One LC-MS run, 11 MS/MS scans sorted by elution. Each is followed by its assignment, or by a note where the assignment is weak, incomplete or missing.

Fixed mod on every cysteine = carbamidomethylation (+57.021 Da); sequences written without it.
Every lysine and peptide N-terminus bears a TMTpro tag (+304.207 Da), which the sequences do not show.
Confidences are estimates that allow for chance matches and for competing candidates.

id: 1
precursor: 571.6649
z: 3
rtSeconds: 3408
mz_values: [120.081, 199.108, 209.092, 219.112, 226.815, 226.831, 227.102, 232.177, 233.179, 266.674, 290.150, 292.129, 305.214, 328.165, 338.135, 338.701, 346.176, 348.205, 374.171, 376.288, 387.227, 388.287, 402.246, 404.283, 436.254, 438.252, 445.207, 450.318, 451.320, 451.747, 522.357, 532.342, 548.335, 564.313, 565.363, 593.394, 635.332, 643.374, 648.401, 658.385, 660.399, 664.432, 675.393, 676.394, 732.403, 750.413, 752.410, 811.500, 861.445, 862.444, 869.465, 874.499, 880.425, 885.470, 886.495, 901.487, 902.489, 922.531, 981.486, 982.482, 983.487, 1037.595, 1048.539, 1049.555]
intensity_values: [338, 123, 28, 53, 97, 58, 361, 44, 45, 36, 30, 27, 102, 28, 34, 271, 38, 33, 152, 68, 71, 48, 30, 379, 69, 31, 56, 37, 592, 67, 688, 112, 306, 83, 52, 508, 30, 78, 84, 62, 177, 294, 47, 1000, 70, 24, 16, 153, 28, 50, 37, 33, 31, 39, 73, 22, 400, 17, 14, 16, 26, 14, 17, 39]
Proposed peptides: not identified

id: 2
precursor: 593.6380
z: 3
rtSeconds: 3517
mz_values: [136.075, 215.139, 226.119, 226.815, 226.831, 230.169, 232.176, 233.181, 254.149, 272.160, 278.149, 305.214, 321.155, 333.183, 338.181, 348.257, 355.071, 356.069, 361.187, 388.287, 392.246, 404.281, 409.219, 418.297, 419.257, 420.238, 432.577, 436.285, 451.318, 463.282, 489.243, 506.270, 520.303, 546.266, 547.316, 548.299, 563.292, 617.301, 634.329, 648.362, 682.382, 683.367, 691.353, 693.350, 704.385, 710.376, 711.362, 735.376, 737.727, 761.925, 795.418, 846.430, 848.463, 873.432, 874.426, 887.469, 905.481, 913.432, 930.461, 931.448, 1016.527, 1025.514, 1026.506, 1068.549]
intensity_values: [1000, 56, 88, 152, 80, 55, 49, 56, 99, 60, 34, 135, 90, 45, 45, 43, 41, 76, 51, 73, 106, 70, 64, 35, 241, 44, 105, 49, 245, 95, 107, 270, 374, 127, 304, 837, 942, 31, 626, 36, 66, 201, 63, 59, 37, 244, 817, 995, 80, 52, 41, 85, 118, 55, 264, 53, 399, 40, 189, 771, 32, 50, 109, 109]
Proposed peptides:
  NQ(deam)YYGITAGPAYR (highly likely, 85%)
  N(deam)QYYGITAGPAYR (less likely, 15%)
Too few site-determining ions to place the modification firmly.
PTMs: deamidation on Q2
Calculated monoisotopic mass: 1777.8960 Da
Precursor error: -2.1 ppm
Ion assignments under the best match:
136.075 Imm-Y
215.139 int(IT)
226.119 int(AGP)
254.149 int(GIT-H2O)
272.160 int(GIT)
305.214 whole tag
321.155 y_2-NH3+
338.181 y_2+
409.219 y_3+
419.257 b_1+
489.243 y_4-NH3+
506.270 y_4+
520.303 a_2+
546.266 y_5-NH3+
548.299 b_2+
563.292 y_5+
617.301 y_6-NH3+
634.329 y_6+
683.367 a_3+
693.350 b_3-H2O+
711.362 b_3+
735.376 y_7+
846.430 a_4+
848.463 y_8+
874.426 b_4+
887.469 y_9-H2O+
905.481 y_9+
913.432 b_5-H2O+
931.448 b_5+
1068.549 y_10+

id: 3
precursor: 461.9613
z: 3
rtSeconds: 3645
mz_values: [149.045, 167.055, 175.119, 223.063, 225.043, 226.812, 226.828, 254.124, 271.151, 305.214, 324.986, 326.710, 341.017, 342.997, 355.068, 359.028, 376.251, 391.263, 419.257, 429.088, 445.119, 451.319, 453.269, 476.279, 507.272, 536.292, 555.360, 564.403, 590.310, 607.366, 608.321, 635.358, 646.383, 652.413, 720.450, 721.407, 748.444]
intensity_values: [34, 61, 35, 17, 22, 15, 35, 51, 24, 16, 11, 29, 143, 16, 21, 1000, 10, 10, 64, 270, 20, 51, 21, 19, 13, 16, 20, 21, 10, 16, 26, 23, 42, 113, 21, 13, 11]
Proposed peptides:
  SN(deam)TIVLK (more likely than not, 80%)
  another sequence or form (less likely, 20%)
Ion assignments:
305.214 whole tag
451.319 y_1+
507.272 b_2+
564.403 y_2+
590.310 b_3-H2O+
608.321 b_3+
721.407 b_4+

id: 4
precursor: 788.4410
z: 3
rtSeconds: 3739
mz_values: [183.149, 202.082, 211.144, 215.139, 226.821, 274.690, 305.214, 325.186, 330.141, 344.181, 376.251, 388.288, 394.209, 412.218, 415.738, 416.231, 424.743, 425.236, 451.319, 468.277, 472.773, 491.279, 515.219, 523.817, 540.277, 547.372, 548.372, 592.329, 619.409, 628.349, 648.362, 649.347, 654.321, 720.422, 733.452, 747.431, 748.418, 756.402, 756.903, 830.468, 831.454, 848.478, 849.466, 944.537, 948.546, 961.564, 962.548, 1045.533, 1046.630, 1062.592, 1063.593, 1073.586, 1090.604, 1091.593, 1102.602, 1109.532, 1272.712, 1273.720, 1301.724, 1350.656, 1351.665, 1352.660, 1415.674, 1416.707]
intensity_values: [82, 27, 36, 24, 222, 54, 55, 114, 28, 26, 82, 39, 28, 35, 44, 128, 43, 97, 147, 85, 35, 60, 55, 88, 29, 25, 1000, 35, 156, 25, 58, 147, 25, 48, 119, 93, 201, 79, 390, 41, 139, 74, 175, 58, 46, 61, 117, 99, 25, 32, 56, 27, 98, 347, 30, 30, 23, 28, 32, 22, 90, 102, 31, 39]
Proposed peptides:
  AN(deam)TGVTLEPINSQNAPK (almost certain, 99%)
PTMs: deamidation on N2
Calculated monoisotopic mass: 2362.2989 Da
Precursor error: +0.9 ppm
Ion assignments:
183.149 int(PI-CO)
202.082 int(NS)
211.144 int(PI)
215.139 int(TL)
274.690 y_2++
305.214 whole tag
325.186 int(PIN)
330.141 int(NSQ)
344.181 int(TLE)
376.251 b_1+
412.218 int(PINS)
451.319 y_1+
491.279 b_2+
540.277 int(PINSQ)
548.372 y_2+
592.329 b_3+
619.409 y_3+
628.349 y_9-NH3++
649.347 b_4+
654.321 int(PINSQN)
720.422 a_5+
733.452 y_4+
748.418 b_5+
831.454 b_6-H2O+
849.466 b_6+
944.537 b_7-H2O+
948.546 y_6+
962.548 b_7+
1062.592 y_7+
1063.593 a_8+
1073.586 b_8-H2O+
1091.593 b_8+
1272.712 y_9+
1273.720 y_9+ 13C
1301.724 b_10+

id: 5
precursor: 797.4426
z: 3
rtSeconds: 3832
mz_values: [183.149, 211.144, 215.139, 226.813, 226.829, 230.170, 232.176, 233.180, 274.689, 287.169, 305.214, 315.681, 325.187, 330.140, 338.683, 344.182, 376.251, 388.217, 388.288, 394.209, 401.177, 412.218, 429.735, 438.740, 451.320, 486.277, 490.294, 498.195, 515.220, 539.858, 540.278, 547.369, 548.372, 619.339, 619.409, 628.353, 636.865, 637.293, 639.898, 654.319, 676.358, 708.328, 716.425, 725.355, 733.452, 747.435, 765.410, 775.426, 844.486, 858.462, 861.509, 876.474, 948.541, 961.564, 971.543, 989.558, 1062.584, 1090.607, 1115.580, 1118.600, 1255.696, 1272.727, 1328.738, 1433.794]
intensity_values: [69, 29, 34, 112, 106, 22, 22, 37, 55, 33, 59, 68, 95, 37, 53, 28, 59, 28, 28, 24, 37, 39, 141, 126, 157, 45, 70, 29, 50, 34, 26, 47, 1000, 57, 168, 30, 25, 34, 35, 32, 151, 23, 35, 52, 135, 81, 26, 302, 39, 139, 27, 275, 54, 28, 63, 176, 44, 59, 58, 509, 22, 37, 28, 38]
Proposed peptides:
  ANT(fo)GVTLEPINSQNAPK (highly likely, 90%)
PTMs: formylation on T3
Calculated monoisotopic mass: 2389.3098 Da
Precursor error: -1.6 ppm
Ion assignments:
183.149 int(PI-CO)
211.144 int(PI)
215.139 int(TL)
274.689 y_2++
305.214 whole tag
325.187 int(PIN)
330.140 int(NSQ)
344.182 int(TLE)
376.251 b_1+
401.177 int(SQNA)
412.218 int(PINS)
451.320 y_1+
490.294 b_2+
540.278 int(PINSQ)
548.372 y_2+
619.339 b_3+
619.409 y_3+
628.353 y_9-NH3++
636.865 y_9++
654.319 int(PINSQN)
676.358 b_4+
716.425 y_4-NH3+
733.452 y_4+
747.435 a_5+
775.426 b_5+
844.486 y_5-NH3+
858.462 b_6-H2O+
861.509 y_5+
876.474 b_6+
948.541 y_6+
961.564 a_7+
971.543 b_7-H2O+
989.558 b_7+
1062.584 y_7+
1090.607 a_8+
1118.600 b_8+
1255.696 y_9-NH3+
1272.727 y_9+
1328.738 b_10+

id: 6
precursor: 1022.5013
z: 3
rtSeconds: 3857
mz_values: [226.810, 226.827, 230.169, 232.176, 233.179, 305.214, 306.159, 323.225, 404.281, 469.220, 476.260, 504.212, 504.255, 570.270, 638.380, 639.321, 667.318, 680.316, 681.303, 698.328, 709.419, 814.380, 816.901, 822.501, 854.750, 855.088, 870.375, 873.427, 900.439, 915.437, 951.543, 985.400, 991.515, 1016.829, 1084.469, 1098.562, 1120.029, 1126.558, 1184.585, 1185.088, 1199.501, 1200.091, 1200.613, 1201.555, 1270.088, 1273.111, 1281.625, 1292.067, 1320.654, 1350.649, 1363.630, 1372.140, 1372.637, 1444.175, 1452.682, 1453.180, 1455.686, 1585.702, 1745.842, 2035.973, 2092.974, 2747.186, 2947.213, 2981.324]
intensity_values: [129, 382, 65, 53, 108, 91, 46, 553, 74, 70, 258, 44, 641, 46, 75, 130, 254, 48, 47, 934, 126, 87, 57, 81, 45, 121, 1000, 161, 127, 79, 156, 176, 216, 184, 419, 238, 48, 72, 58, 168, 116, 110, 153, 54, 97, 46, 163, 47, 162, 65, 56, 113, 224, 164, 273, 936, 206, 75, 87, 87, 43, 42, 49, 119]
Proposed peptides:
  VD(-h2o)GLHYFSDNKDVDGDQTYMR (less likely, 30%)
  VDGLHYFSD(-h2o)NKDVDGDQTYMR (less likely, 30%)
  VDGLHYFS(-h2o)DNKDVDGDQTYMR (less likely, 20%)
  another sequence or form (less likely, 20%)
Too few site-determining ions to place the modification firmly.
Ion assignments under the best match:
305.214 whole tag
306.159 y_2+
404.281 b_1+
469.220 y_3+
570.270 y_4+
680.316 y_5-H2O+
681.303 y_5-NH3+
698.328 y_5+
870.375 y_7+
873.427 y_12++
985.400 y_8+
991.515 b_12++
1016.829 parent-NH3+++
1084.469 y_9+
1098.562 b_14++
1184.585 b_16++
1199.501 y_10+
1320.654 b_9+
1745.842 y_12+

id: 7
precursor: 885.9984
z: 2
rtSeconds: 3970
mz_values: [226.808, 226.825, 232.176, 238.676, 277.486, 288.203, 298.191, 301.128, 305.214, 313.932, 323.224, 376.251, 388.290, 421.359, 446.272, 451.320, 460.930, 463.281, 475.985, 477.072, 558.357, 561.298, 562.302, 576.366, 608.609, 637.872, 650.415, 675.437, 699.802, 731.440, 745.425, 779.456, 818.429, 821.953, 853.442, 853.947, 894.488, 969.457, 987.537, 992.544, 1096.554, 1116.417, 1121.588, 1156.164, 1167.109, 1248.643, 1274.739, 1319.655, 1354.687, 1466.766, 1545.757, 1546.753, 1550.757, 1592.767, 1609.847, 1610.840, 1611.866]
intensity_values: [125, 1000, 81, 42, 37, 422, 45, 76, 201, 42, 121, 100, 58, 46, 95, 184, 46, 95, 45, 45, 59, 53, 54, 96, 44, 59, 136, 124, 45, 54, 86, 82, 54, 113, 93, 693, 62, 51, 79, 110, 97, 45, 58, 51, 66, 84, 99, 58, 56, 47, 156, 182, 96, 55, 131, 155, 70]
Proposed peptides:
  ASLVW(ox)DEAQK (highly likely, 90%)
PTMs: oxidation on W5
Calculated monoisotopic mass: 1769.9809 Da
Precursor error: +0.8 ppm
Ion assignments:
305.214 whole tag
376.251 b_1+
451.320 y_1+
463.281 b_2+
558.357 b_3-H2O+
576.366 b_3+
650.415 y_3+
675.437 b_4+
779.456 y_4+
894.488 y_5+
992.544 b_6+
1096.554 y_6+
1121.588 b_7+

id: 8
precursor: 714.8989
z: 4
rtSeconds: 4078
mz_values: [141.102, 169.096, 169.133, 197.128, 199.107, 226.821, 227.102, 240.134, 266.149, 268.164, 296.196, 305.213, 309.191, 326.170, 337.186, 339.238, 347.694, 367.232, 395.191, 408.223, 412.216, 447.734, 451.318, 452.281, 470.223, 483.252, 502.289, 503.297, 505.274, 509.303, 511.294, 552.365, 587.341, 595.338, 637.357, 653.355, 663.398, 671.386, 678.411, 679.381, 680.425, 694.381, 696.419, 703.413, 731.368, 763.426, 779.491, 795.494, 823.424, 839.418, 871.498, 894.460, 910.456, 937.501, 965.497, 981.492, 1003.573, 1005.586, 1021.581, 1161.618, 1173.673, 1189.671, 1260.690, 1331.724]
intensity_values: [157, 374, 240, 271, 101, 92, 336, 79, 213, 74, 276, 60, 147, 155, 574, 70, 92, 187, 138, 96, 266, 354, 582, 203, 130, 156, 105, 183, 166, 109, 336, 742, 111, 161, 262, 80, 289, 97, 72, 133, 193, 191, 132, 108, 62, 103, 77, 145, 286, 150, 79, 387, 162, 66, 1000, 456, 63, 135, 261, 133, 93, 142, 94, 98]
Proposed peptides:
  FGQGEAAPVVAPAPAPAP(ox)EVQTK (less likely, 30%)
  FGQGEAAPVVAP(ox)APAPAPEVQTK (less likely, 20%)
  FGQGEAAPVVAPAP(ox)APAPEVQTK (less likely, 15%)
  FGQGEAAPVVAPAPAP(ox)APEVQTK (less likely, 5%)
  another sequence or form (less likely, 30%)
Too few site-determining ions to place the modification firmly.
Ion assignments under the best match:
141.102 int(AP-CO)
169.096 int(AP)
169.133 int(PV-CO)
197.128 int(PV)
240.134 int(AAP)
266.149 int(PAP)
268.164 int(APV)
296.196 int(PVV)
305.213 whole tag
337.186 int(APAP)
367.232 int(APVV)
451.318 y_1+
452.281 b_1+
470.223 int(P(ox)EVQ)
502.289 y_6-H2O++
505.274 int(PAPAPA)
509.303 b_2+
511.294 y_6++
552.365 y_2+
595.338 y_8++
637.357 b_3+
663.398 y_3-NH3+
679.381 y_10++
680.425 y_3+
694.381 b_4+
763.426 y_12++
779.491 y_4+
823.424 b_5+
894.460 b_6+
937.501 a_7+
965.497 b_7+
1003.573 y_6-H2O+
1021.581 y_6+
1161.618 b_9+
1189.671 y_8+
1260.690 b_10+
1331.724 b_11+

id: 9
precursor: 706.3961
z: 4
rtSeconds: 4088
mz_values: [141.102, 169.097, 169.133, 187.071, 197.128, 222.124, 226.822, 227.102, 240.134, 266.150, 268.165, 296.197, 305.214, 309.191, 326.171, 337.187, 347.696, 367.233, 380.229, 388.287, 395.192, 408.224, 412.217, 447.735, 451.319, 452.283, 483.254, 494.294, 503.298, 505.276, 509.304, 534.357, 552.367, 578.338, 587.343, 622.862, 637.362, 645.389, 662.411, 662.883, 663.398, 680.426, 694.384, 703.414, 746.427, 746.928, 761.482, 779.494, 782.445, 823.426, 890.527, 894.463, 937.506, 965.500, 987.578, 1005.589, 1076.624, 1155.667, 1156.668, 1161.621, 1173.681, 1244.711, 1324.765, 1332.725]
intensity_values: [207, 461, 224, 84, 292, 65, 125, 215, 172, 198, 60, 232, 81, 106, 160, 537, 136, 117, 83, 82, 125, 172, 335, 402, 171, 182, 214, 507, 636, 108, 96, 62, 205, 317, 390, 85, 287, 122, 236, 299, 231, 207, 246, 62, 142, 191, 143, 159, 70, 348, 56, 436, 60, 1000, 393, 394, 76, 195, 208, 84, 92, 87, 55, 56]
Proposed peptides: unassigned

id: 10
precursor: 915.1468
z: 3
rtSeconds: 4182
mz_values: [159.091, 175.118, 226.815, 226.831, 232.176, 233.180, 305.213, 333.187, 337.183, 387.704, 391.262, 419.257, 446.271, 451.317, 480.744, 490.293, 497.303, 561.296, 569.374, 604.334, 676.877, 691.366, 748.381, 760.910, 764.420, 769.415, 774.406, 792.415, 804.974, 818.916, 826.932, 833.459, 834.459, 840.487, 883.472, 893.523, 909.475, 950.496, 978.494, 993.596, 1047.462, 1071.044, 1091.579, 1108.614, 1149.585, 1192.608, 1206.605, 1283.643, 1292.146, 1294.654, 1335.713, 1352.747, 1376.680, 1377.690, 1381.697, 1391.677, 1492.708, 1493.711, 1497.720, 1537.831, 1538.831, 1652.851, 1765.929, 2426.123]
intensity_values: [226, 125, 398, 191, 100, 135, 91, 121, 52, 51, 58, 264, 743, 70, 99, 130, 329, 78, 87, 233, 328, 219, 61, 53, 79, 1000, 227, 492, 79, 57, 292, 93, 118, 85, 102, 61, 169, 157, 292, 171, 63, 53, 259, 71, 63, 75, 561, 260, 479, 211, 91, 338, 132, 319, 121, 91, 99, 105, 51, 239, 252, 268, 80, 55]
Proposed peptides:
  NANSTWLN(deam)GQPFDKDLSAR (almost certain, 99%)
PTMs: deamidation on N8
Calculated monoisotopic mass: 2742.4222 Da
Precursor error: -1.3 ppm
Ion assignments:
159.091 Imm-W
175.118 y_1+
305.213 whole tag
333.187 y_3+
391.262 a_1+
419.257 b_1+
446.271 y_4+
490.293 b_2+
497.303 y_6++
561.296 y_5+
604.334 b_3+
676.877 y_9++
691.366 b_4+
760.910 y_11-NH3++
764.420 a_5+
769.415 y_11++
774.406 b_5-H2O+
792.415 b_5+
826.932 y_12++
883.472 y_13++
909.475 parent-NH3+++
950.496 a_6+
978.494 b_6+
993.596 y_6+
1091.579 b_7+
1108.614 y_7+
1149.585 b_15++
1206.605 b_8+
1335.713 y_9-NH3+
1352.747 y_9+
1391.677 b_10+
1537.831 y_11+
1538.831 y_11+ 13C
1652.851 y_12+
1765.929 y_13+

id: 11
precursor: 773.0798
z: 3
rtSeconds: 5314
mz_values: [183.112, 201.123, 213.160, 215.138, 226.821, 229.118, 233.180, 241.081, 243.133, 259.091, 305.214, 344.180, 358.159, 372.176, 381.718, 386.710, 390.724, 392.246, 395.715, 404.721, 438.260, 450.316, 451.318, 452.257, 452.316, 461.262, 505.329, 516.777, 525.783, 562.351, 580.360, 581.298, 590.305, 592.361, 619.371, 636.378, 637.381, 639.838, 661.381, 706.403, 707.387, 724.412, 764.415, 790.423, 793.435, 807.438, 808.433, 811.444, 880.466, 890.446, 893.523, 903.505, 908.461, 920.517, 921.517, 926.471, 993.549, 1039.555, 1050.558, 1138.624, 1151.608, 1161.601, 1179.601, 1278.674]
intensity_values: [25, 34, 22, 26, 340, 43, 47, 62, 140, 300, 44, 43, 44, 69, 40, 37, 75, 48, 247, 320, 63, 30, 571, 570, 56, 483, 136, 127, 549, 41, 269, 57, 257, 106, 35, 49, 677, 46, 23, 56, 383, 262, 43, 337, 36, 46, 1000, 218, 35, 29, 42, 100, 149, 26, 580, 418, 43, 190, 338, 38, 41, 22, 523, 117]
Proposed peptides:
  SLSDTLEEVLS(fo)SSGEK (highly likely, 90%)
PTMs: formylation on S11
Calculated monoisotopic mass: 2316.2193 Da
Precursor error: -0.8 ppm
Ion assignments:
183.112 int(LS-H2O)
201.123 int(LS)
213.160 int(VL)
215.138 int(TL)
229.118 int(EV)
241.081 int(EE-H2O)
243.133 int(LE)
259.091 int(EE)
305.214 whole tag
344.180 int(TLE)
358.159 int(EEV)
372.176 int(LEE)
392.246 b_1+
451.318 y_1+
505.329 b_2+
562.351 y_2-H2O+
580.360 y_2+
592.361 b_3+
619.371 y_3-H2O+
637.381 y_3+
706.403 y_4-H2O+
707.387 b_4+
724.412 y_4+
790.423 b_5-H2O+
793.435 y_5-H2O+
808.433 b_5+
811.444 y_5+
893.523 a_6+
903.505 b_6-H2O+
908.461 y_6-H2O+
921.517 b_6+
926.471 y_6+
1039.555 y_7+
1050.558 b_7+
1138.624 y_8+
1151.608 a_8+
1161.601 b_8-H2O+
1179.601 b_8+
1278.674 b_9+

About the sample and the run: Digestion was done with trypsin. The spectra were recorded on Orbitrap Fusion Lumos.